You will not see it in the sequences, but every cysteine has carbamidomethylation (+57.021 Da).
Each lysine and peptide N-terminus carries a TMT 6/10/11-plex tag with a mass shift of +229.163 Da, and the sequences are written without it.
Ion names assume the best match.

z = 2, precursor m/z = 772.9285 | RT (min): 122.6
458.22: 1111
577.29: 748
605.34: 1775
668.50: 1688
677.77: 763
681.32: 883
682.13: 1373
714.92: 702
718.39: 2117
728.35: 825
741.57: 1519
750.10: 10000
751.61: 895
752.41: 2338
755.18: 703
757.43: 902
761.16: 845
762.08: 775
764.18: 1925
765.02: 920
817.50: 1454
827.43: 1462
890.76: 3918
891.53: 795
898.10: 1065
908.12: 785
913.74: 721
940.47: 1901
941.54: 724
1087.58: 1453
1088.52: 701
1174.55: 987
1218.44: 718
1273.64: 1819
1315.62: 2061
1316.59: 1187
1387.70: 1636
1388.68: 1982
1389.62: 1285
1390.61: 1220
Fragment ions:
m/z 718.39: b4
m/z 764.18: prec-H2O(2+)
m/z 940.47: y8
m/z 1273.64: b9
m/z 605.34: b3
m/z 827.43: y7
m/z 817.50: b5
m/z 1087.58: y9
m/z 458.22: b2
m/z 1174.55: b8
m/z 728.35: y6
m/z 577.29: a3
m/z 941.54: y8 iso1
m/z 1088.52: y9 iso1
Best hit: PMFIVNT(+27.99)NVPR (0.85)
Modified residues: formylation on T7 | Explained intensity: 31% | Bonds covered: 6 of 10 | Taxon: Homo sapiens | Stretches of unproven order: P1-M2, N6-N8, P10-R11

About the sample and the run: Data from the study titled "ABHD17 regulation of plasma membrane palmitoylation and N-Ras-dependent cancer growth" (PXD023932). Origin (species): Homo sapiens. Experimental condition: strain: OCI-AML3; material: cells. Enzymatic digestion was performed using trypsin. Method used for fragmentation: CID. Fragments were measured at unit resolution, so match them within 0.5 m/z.